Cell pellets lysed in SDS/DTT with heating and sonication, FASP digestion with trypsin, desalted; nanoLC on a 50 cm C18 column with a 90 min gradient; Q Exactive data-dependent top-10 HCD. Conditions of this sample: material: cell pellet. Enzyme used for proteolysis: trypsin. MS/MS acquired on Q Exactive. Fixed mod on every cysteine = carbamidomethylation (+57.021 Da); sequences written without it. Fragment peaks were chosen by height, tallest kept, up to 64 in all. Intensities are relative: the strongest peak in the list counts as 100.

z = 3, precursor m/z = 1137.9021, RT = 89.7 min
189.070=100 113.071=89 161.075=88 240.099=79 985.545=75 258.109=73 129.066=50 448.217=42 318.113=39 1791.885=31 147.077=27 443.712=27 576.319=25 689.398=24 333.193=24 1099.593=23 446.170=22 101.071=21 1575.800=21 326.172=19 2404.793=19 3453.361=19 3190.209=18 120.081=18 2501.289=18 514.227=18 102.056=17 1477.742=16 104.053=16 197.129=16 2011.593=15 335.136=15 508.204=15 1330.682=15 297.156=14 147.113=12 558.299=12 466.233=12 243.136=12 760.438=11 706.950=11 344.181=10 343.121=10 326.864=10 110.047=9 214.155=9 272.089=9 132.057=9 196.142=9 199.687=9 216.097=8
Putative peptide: GMEQISDSAFIETIVSQVFTENPQAIKDWK, strong
Formula: C152H235N37O50S
Theoretical neutral mass: 3410.6704 Da
Error: +4.1 ppm
Matched intensity: 61%
Bond coverage: 12 of 29
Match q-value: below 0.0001
Observed mass: 3410.684 Da
Order not shown by the fragments: G1-M2, I5-Q17, V18-E21, P23-Q24
Assigned peaks: 147.113 [y1]; 333.193 [y2]; 448.217 [y3]; 576.319 [y4]; 689.398 [y5]; 760.438 [y6]; 985.545 [y8]; 1099.593 [y9]; 1575.800 [y13]; 189.070 [b2]; 318.113 [b3]; 446.170 [b4]; 216.097 [y3-NH3²⁺]; 558.299 [y4-H2O]; 161.075 [a2]; 240.099 [int. EQ-H2O]; 243.136 [int. IE]; 258.109 [int. EQ]; 297.156 [int. PQA]; 326.172 [int. IET-H2O]; 344.181 [int. IET]; 101.071 [imm. Q]; 102.056 [imm. E]; 104.053 [imm. M]; 120.081 [imm. F]